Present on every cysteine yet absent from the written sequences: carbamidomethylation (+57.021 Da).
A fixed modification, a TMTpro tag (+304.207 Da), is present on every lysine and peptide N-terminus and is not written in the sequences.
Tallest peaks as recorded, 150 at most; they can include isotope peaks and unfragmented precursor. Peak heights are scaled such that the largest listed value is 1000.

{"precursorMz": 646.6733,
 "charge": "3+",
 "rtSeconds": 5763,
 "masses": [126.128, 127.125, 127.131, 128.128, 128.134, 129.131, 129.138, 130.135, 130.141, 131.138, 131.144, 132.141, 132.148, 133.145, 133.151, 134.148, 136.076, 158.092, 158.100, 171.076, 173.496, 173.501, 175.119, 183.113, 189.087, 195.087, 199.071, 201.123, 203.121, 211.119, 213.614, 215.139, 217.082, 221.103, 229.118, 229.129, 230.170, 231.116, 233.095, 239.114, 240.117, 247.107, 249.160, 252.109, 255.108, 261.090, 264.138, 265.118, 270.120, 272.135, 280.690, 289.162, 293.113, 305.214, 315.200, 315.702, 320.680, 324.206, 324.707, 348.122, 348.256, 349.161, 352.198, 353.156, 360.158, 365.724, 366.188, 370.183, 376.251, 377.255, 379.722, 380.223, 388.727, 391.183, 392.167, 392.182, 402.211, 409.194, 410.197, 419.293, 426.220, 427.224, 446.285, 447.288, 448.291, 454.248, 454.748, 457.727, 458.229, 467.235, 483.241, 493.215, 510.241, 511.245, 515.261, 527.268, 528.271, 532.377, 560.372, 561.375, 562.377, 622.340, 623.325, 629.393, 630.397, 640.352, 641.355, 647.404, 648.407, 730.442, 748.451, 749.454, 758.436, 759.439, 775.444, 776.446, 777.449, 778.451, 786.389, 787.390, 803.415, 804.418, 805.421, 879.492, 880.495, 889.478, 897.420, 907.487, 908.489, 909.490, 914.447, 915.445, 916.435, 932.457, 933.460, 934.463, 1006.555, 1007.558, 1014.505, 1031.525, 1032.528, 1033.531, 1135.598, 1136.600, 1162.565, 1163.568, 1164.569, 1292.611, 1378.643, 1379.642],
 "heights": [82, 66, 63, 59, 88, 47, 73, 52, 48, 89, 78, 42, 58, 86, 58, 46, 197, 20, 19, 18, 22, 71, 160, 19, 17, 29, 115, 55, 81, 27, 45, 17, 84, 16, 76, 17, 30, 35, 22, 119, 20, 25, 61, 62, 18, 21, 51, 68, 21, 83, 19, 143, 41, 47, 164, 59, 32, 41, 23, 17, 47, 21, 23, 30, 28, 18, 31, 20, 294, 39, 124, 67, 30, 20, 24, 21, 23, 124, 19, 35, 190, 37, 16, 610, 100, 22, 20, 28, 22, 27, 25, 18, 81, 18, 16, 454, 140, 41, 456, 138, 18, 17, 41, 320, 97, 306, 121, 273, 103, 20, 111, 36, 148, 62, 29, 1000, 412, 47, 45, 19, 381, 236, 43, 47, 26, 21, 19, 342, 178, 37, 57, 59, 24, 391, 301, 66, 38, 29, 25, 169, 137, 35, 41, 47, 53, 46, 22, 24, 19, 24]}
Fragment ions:
b5	776.446
b2	447.288
b3	560.372
y4	527.268
b5 isotope	777.449
y7	932.457
y6	803.415
b6	907.487
b4-H2O	629.393
y5	640.352
y7 isotope	933.460
b1	376.251
y6 isotope	804.418
immonium Y	136.076
y3	426.220
b6 isotope	908.489
y8	1031.525
y1	175.119
b5-H2O	758.436
y2	289.162
y4 isotope	528.271
b3 isotope	561.375
y8 isotope	1032.528
y3-NH3	409.194
y5 isotope	641.355
int TH	239.114
int SE-H2O	199.071
a5	748.451
b2 isotope	448.291
b4-H2O isotope	630.397
reporter ion	131.138
reporter ion	128.134
reporter ion	133.145
int SE	217.082
y2-NH3	272.135
reporter ion	126.128
y4-NH3	510.241
int MV-CO	203.121
reporter ion	131.144
int VE	229.118
reporter ion	129.138
int EY-CO	265.118
reporter ion	127.125
y7 2nd isotope	934.463
reporter ion	127.131
int HN	252.109
b5-H2O isotope	759.439
y7-H2O isotope	915.445
reporter ion	128.128
reporter ion	132.148
reporter ion	133.151
y7-H2O	914.447
int LS	201.123
y9	1162.565
reporter ion	130.135
y4(2+)	264.138
reporter ion	130.141
b8 isotope	1136.600
tag ion	305.214
a1	348.256
reporter ion	129.131
a6	879.492
b5 2nd isotope	778.451
reporter ion	134.148
y9 isotope	1163.568
y3(2+)	213.614
y6-NH3	786.389
y6 2nd isotope	805.421
reporter ion	132.141
int EY	293.113
b8	1135.598
a3	532.377
y5-NH3	623.325
b1 isotope	377.255
b7	1006.555
b6 2nd isotope	909.490
y3 isotope	427.224
a5 isotope	749.454
a2	419.293
y8 2nd isotope	1033.531
int MV	231.116
y5(2+)	320.680
int THN	353.156
b7 isotope	1007.558
int EMV	360.158
y7-H2O(2+)	457.727
int TH-CO	211.119
a6 isotope	880.495
y8-NH3	1014.505
y11 isotope	1379.642
int ITH	352.198
y6(2+)	402.211
y7-H2O(2+) isotope	458.229
int EM-CO	233.095
y9 2nd isotope	1164.569
int VEY	392.182
int EM	261.090
b6-H2O	889.478
int TH isotope	240.117
y1-NH3	158.092
y6-NH3 isotope	787.390
int LS-H2O	183.113
y3-NH3 isotope	410.197
y11	1378.643
b3 2nd isotope	562.377
y4-NH3 isotope	511.245
y5-H2O	622.340
int SEM	348.122
int SE-CO	189.087
int IT	215.139
int TH-H2O	221.103
int YITH	515.261
Interpretation: AALSEMVEYITHNR
Assignment confidence: 99%
Formula: C78[13C]7H137N21[15N]2O26S
Explained intensity: 88%
Backbone bonds with an ion: 12 of 13
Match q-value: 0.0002
Neutral mass: 1936.998 Da

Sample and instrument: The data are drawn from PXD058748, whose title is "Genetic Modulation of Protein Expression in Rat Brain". The sample comes from Rattus norvegicus. Conditions of this sample: material: whole brain. Proteolytic enzyme: trypsin. Note that the data were acquired on Orbitrap Fusion with HCD fragmentation.